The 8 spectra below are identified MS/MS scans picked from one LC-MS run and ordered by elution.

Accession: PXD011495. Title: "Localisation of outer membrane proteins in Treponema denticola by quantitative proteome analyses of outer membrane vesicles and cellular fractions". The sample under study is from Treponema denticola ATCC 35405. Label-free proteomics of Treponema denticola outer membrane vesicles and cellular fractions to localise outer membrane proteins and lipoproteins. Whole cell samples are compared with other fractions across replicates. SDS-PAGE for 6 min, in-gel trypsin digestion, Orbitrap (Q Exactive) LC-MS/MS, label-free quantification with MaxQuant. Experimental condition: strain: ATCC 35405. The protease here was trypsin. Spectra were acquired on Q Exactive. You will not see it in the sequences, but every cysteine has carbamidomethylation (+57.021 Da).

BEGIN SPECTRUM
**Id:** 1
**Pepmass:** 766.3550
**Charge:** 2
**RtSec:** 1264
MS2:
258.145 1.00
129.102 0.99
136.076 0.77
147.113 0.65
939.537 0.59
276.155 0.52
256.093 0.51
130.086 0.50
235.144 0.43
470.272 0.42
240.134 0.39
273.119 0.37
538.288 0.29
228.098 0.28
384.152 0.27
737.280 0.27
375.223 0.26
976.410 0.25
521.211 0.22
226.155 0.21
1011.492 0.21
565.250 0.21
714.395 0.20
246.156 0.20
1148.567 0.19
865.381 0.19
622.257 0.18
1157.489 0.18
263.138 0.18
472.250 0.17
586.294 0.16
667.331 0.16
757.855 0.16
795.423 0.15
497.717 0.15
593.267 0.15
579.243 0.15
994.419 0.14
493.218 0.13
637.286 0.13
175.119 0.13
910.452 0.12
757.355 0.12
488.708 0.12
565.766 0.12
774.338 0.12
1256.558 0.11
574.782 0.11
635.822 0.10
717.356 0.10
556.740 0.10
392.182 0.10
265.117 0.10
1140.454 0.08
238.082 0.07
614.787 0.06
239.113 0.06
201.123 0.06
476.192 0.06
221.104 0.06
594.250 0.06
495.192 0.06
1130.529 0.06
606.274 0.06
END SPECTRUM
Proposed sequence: (+26)-DNQHTDKEYVEK (prob. 85%)
Explained intensity: 70%
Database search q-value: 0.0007
Species: Treponema denticola
Marked peaks: 129.102 -> y1-H2O, 130.086 -> y1-NH3, 136.076 -> imm Y, 147.113 -> y1, 221.104 -> int HT-H2O, 228.098 -> a2, 235.144 -> int YV-CO, 238.082 -> b2-H2O, 239.113 -> int HT, 256.093 -> b2, 258.145 -> y2-H2O, 263.138 -> int YV, 276.155 -> y2, 375.223 -> y3, 384.152 -> b3, 392.182 -> int EYV, 488.708 -> b8-H2O++, 493.218 -> a4, 497.717 -> b8++, 521.211 -> b4, 538.288 -> y4, 574.782 -> y9++, 579.243 -> b9++, 622.257 -> b5, 667.331 -> y5, 737.280 -> b6, 757.355 -> precursor-H2O++, 757.855 -> precursor-H2O++ iso1, 795.423 -> y6, 865.381 -> b7, 910.452 -> y7, 976.410 -> b8-H2O, 994.419 -> b8, 1011.492 -> y8, 1140.454 -> b9-NH3, 1148.567 -> y9, 1157.489 -> b9, 1256.558 -> b10

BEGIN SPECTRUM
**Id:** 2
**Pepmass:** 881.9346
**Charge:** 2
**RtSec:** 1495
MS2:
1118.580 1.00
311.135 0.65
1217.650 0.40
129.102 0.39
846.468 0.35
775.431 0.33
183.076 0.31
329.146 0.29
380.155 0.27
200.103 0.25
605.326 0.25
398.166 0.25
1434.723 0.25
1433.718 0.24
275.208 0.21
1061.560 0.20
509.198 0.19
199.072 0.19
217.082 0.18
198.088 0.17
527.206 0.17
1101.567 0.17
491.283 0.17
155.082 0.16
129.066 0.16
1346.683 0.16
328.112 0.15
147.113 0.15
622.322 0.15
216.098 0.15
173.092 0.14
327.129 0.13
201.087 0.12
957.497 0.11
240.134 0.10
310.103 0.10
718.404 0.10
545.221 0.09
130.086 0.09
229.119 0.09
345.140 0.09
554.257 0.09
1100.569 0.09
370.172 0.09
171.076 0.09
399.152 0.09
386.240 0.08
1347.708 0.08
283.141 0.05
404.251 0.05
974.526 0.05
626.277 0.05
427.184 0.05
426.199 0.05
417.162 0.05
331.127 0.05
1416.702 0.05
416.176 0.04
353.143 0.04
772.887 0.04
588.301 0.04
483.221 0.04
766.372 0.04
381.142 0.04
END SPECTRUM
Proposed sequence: EAQSEVGSQAGLNSEKK as its M+1 isotope (prob. 99%)
Explained intensity: 83%
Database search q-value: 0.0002
Species: Treponema denticola
Marked peaks: 129.066 -> int AG, 129.102 -> y1-H2O, 130.086 -> y1-NH3, 147.113 -> y1, 173.092 -> a2, 183.076 -> b2-H2O, 198.088 -> int QS-H2O, 199.072 -> int SE-H2O, 200.103 -> int AQ, 201.087 -> b2, 216.098 -> int QS, 217.082 -> int SE, 229.119 -> int EV, 275.208 -> y2, 311.135 -> b3-H2O, 327.129 -> int QSE-H2O, 329.146 -> b3, 331.127 -> int NSE, 345.140 -> int QSE, 386.240 -> y3-H2O, 398.166 -> b4-H2O, 399.152 -> b4-NH3, 404.251 -> y3, 416.176 -> b4, 491.283 -> y4, 527.206 -> b5-H2O, 545.221 -> b5, 588.301 -> y5-NH3, 605.326 -> y5, 626.277 -> b6-H2O, 718.404 -> y6, 772.887 -> y15-NH3++, 775.431 -> y7, 846.468 -> y8, 957.497 -> y9-NH3, 974.526 -> y9, 1061.560 -> y10, 1100.569 -> y11-H2O, 1101.567 -> y11-H2O iso1, 1118.580 -> y11, 1217.650 -> y12, 1346.683 -> y13, 1416.702 -> y14-NH3, 1433.718 -> y14, 1434.723 -> y14 iso1

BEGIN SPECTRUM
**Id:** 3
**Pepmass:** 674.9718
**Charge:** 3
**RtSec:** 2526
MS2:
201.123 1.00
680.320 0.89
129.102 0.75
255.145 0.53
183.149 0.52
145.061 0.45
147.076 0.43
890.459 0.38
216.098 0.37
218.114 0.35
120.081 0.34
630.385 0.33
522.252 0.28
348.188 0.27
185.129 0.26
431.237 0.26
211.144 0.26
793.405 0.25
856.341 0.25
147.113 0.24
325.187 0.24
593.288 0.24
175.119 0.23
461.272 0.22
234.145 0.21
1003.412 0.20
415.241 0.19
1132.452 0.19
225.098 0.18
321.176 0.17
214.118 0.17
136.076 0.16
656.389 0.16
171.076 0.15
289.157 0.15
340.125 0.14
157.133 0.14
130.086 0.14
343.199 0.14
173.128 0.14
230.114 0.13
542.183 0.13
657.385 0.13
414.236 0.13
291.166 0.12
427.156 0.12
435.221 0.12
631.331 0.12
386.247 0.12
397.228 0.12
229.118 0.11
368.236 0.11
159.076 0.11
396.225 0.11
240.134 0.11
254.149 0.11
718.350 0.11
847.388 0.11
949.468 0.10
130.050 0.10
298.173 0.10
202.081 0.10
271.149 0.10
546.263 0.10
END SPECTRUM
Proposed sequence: SGAVDSHSDFEPLSASNSSK as its M+1 isotope (prob. 99%)
Explained intensity: 42%
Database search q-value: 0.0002
Species: Treponema denticola
Marked peaks: 120.081 -> imm F, 129.102 -> y1-H2O, 130.086 -> y1-NH3, 145.061 -> b2, 147.113 -> y1, 216.098 -> b3, 218.114 -> y4++, 234.145 -> y2, 298.173 -> int PLS, 321.176 -> y3, 340.125 -> int DSH, 427.156 -> int DSHS, 435.221 -> y4, 522.252 -> y5, 593.288 -> y6, 680.320 -> y7, 793.405 -> y8, 856.341 -> b9, 890.459 -> y9, 1003.412 -> b10, 1132.452 -> b11

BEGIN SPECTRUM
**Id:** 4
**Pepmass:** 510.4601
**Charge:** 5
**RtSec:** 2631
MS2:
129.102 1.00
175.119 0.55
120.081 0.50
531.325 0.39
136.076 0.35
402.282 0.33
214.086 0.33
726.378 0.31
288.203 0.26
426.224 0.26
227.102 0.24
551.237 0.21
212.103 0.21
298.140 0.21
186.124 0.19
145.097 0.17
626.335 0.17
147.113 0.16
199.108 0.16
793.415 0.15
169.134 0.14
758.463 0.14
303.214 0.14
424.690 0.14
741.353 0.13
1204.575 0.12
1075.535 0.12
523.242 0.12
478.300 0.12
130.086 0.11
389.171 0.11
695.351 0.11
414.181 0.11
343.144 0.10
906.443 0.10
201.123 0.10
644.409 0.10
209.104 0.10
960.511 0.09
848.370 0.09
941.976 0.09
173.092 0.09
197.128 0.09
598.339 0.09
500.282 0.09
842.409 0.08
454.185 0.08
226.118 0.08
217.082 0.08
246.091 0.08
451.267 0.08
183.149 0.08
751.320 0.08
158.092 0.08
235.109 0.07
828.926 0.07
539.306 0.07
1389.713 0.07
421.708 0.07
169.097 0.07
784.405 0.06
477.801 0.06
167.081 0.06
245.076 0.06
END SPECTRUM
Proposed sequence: IPNMAHPEAPVGKEDSDNLEVKR as its M+2 isotope (prob. 98%)
Explained intensity: 33%
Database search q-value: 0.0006
Species: Treponema denticola
Marked peaks: 158.092 -> y1-NH3, 175.119 -> y1, 183.149 -> a2, 298.140 -> int PEA, 303.214 -> y2, 343.144 -> int PNM, 402.282 -> y3, 414.181 -> int PNMA, 454.185 -> int NMAH, 531.325 -> y4, 551.237 -> int PNMAH, 644.409 -> y5, 695.351 -> y12++, 758.463 -> y6, 784.405 -> y14-H2O++, 793.415 -> y14++, 828.926 -> y15++, 941.976 -> y17++, 960.511 -> y8, 1075.535 -> y9, 1204.575 -> y10, 1389.713 -> y12

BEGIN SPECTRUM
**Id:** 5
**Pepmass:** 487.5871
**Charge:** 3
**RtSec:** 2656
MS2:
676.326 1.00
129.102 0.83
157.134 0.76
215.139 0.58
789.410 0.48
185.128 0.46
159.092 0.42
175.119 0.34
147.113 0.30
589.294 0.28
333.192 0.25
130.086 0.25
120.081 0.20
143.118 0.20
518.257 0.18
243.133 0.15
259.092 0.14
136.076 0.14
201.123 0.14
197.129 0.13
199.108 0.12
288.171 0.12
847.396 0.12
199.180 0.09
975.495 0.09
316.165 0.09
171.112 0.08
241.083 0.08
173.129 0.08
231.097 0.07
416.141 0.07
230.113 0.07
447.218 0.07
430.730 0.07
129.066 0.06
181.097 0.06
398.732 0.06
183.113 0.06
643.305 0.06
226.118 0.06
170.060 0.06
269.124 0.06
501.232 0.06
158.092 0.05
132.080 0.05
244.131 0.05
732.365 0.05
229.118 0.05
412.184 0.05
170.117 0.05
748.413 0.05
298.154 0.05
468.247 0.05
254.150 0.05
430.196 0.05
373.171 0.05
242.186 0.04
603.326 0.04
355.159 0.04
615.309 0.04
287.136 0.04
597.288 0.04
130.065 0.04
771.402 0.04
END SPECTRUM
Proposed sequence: LEEIKDENGVWK as its M+1 isotope (prob. 99%)
Explained intensity: 33%
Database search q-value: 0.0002
Species: Treponema denticola
Marked peaks: 129.102 -> y1-H2O, 130.086 -> y1-NH3, 147.113 -> y1, 159.092 -> imm W, 215.139 -> a2, 243.133 -> b2, 316.165 -> y2-NH3, 333.192 -> y2, 355.159 -> int KDE-H2O, 373.171 -> int KDE, 416.141 -> int DENG, 603.326 -> y5, 732.365 -> y6, 847.396 -> y7, 975.495 -> y8

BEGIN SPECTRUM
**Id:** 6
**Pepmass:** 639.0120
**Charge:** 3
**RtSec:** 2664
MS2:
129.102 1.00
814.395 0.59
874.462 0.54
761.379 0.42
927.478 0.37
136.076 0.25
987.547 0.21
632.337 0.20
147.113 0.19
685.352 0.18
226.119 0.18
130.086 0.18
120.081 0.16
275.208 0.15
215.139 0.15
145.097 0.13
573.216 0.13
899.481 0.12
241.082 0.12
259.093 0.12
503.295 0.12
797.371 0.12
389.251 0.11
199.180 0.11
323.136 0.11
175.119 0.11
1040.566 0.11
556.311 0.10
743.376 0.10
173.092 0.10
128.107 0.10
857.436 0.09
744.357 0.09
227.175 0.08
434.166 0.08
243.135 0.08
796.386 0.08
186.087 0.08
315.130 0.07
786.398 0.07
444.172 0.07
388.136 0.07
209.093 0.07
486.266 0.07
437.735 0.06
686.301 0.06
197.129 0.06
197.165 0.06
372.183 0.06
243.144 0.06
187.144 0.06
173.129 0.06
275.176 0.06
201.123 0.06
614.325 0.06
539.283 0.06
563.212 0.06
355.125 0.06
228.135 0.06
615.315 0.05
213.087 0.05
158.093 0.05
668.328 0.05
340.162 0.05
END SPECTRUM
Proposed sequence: KINAEEEIILEENNKK as its M+1 isotope (prob. 98%)
Explained intensity: 75%
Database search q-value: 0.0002
Species: Treponema denticola
Marked peaks: 129.102 -> y1-H2O, 130.086 -> y1-NH3, 147.113 -> y1, 158.093 -> int NA-CO, 186.087 -> int NA, 199.180 -> int II-CO, 215.139 -> int EI-CO, 227.175 -> int II, 228.135 -> int IN, 241.082 -> int EE-H2O, 243.135 -> int EI, 243.144 -> int NK, 259.093 -> int EE, 275.208 -> y2, 315.130 -> int NAE, 388.136 -> int EEE, 389.251 -> y3, 437.735 -> y7++, 444.172 -> int NAEE, 486.266 -> y4-NH3, 503.295 -> y4, 539.283 -> b5-NH3, 556.311 -> b5, 614.325 -> y5-H2O, 615.315 -> y5-NH3, 632.337 -> y5, 668.328 -> b6-NH3, 685.352 -> b6, 744.357 -> y6-NH3, 761.379 -> y6, 786.398 -> a7, 796.386 -> b7-H2O, 797.371 -> b7-NH3, 814.395 -> b7, 857.436 -> y7-NH3, 874.462 -> y7, 899.481 -> a8, 927.478 -> b8, 987.547 -> y8, 1040.566 -> b9

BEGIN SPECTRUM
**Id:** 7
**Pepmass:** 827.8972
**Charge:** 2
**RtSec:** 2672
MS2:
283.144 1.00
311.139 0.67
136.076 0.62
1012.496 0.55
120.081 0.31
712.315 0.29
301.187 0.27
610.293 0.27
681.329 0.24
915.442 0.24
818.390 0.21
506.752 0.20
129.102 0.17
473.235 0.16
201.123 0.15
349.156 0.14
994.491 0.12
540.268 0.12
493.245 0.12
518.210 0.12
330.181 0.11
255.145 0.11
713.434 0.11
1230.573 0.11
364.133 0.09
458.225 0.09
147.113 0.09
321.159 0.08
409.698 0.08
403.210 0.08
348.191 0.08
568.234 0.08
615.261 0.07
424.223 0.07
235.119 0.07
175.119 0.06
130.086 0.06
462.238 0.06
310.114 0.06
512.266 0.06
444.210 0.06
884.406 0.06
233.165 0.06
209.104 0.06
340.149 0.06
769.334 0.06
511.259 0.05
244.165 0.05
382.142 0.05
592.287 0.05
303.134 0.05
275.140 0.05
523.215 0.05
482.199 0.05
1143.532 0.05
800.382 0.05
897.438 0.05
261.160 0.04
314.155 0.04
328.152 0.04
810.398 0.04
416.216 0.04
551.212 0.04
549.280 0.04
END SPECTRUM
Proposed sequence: YFISMPPHAHGDGPK as its M+1 isotope (prob. 99%)
Explained intensity: 79%
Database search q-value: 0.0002
Species: Treponema denticola
Marked peaks: 120.081 -> imm F, 129.102 -> y1-H2O, 130.086 -> y1-NH3, 136.076 -> imm Y, 147.113 -> y1, 201.123 -> int IS, 209.104 -> int HA, 233.165 -> int FI-CO, 235.119 -> int PH, 244.165 -> y2, 261.160 -> int FI, 283.144 -> a2, 301.187 -> y3, 310.114 -> int HGD, 311.139 -> b2, 330.181 -> int FIS-H2O, 348.191 -> int FIS, 403.210 -> int PPHA, 409.698 -> y8++, 416.216 -> y4, 424.223 -> b3, 458.225 -> y9++, 473.235 -> y5, 493.245 -> b4-H2O, 506.752 -> y10++, 511.259 -> b4, 512.266 -> b4 iso1, 540.268 -> int PPHAH, 592.287 -> y6-H2O, 610.293 -> y6, 615.261 -> int PHAHGD, 681.329 -> y7, 800.382 -> y8-H2O, 818.390 -> y8, 897.438 -> y9-H2O, 915.442 -> y9, 994.491 -> y10-H2O, 1012.496 -> y10, 1143.532 -> y11, 1230.573 -> y12

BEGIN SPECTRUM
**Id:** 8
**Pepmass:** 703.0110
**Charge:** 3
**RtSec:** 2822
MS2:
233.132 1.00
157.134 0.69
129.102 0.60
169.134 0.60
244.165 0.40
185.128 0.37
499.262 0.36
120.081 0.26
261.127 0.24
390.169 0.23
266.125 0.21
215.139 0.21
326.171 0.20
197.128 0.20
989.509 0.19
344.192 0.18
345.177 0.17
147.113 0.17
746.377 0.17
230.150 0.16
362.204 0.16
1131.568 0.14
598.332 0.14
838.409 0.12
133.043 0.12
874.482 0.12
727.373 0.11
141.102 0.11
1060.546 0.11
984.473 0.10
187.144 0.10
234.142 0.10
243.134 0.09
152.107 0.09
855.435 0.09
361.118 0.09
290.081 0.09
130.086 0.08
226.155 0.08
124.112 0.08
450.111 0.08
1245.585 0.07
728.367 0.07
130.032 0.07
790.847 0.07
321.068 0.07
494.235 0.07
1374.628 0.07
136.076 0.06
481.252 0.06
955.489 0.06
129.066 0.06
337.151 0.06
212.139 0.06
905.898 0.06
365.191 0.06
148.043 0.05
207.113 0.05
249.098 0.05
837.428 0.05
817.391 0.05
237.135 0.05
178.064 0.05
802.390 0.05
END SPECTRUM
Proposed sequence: M(ox)IELTKENFEQEVHQSK as its M+1 isotope (prob. 99%)
Explained intensity: 48%
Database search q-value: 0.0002
Species: Treponema denticola
Marked peaks: 120.081 -> imm F, 129.102 -> y1-H2O, 130.086 -> y1-NH3, 147.113 -> y1, 197.128 -> b2-CH4SO, 233.132 -> a2, 234.142 -> y2, 261.127 -> b2, 326.171 -> b3-CH4SO, 344.192 -> y3-H2O, 345.177 -> y3-NH3, 362.204 -> y3, 365.191 -> int VHQ, 390.169 -> b3, 481.252 -> y4-H2O, 494.235 -> int QEVH, 499.262 -> y4, 598.332 -> y5, 727.373 -> y6, 802.390 -> y13++, 837.428 -> y7-H2O, 838.409 -> y7-NH3, 855.435 -> y7, 984.473 -> y8, 1245.585 -> y10, 1374.628 -> y11